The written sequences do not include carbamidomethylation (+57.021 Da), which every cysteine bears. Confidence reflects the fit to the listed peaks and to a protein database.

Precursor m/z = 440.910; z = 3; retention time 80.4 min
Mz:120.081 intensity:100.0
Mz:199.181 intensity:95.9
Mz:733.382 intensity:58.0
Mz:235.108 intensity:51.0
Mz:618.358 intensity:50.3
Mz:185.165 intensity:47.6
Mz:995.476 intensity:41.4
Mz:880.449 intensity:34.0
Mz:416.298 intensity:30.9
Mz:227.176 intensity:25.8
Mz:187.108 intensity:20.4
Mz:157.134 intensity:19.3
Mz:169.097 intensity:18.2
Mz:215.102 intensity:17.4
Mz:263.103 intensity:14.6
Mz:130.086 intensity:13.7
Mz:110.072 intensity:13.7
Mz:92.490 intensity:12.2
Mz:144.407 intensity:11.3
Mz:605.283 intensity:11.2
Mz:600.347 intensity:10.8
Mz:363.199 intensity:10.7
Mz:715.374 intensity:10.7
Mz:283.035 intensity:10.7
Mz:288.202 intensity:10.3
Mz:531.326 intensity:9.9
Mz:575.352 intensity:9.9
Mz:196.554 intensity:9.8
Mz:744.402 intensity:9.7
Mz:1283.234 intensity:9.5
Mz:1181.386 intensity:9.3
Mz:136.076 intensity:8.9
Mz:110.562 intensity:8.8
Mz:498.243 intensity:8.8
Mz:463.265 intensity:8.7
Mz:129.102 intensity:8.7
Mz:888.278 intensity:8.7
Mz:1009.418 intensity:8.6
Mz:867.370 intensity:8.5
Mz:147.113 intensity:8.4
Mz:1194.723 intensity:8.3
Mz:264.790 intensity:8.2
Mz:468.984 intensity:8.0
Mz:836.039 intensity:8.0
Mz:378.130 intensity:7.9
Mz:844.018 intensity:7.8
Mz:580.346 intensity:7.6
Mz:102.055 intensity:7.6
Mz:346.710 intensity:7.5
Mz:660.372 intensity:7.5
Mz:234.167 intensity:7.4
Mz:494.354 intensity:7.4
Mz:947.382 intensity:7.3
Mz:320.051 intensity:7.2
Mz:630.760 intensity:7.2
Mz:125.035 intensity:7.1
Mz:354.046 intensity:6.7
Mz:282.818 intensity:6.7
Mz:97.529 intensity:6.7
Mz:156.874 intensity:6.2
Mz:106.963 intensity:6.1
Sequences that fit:
#1 LLVDFDSDRLK, 0.99
PTMs: none | Monoisotopic mass: 1319.7085 Da | Source protein: protein-glutamine gamma-glutamyltransferase (tgm2l, A0A671VEC6) | Protein positions: 727-737 | Protein's organism: Sparus aurata | Residues whose order the peaks leave open: R9-L10
Ions assigned: [(147.113, "y1 +K"), (416.298, "y3 +RL"), (531.326, "y4 +D"), (618.358, "y5 +S"), (733.382, "y6 +D"), (880.449, "y7 +F"), (995.476, "y8 +D"), (498.243, "y8 2+"), (227.176, "b2 +LL"), (129.102, "y1-H2O"), (130.086, "y1-NH3"), (600.347, "y5-H2O"), (715.374, "y6-H2O"), (199.181, "a2"), (187.108, "int(VD-CO)"), (215.102, "int(VD)"), (235.108, "int(DF-CO)"), (263.103, "int(DF)"), (378.130, "int(DFD)"), (120.081, "immonium F")]

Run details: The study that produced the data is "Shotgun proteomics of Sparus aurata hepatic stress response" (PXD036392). The biological material was derived from Sparus aurata. Recorded for this sample: material: liver; trial: overcrowding; time: 54 days. Peptides were generated by digestion with trypsin. The instrument in this experiment was Q Exactive.